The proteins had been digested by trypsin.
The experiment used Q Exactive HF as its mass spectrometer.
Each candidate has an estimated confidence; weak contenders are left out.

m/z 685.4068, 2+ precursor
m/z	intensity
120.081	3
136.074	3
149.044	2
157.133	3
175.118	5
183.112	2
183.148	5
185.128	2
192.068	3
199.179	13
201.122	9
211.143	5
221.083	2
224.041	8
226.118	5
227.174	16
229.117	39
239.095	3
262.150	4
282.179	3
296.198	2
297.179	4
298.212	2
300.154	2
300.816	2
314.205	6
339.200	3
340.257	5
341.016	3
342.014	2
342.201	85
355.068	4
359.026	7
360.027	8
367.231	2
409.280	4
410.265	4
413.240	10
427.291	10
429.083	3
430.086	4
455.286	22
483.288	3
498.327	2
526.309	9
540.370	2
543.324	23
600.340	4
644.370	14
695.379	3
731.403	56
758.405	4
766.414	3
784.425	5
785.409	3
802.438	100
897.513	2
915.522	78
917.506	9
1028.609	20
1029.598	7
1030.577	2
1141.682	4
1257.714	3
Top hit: IDLLLASTPLASR (secure)
Share of listed intensity explained: 79%; Order taken from the database: I1-D2, P9-A11
Matched peaks: y1 (175.12); y2 (262.15); y5 (543.32); y6 (644.37); y7 (731.40); y8 (802.44); y9 (915.52); y10 (1028.61); y11 (1141.68); b2 (229.12); b3 (342.20); b4 (455.29); y8-H2O (784.43); y8-NH3 (785.41); y9-H2O (897.51); a2 (201.12); a3 (314.21); a4 (427.29); int LA-CO (157.13); int PL-CO (183.15); int LA (185.13); int LL-CO (199.18); int PL (211.14); int LL (227.17); int PLA (282.18); int LLA (298.21); int LLL (340.26)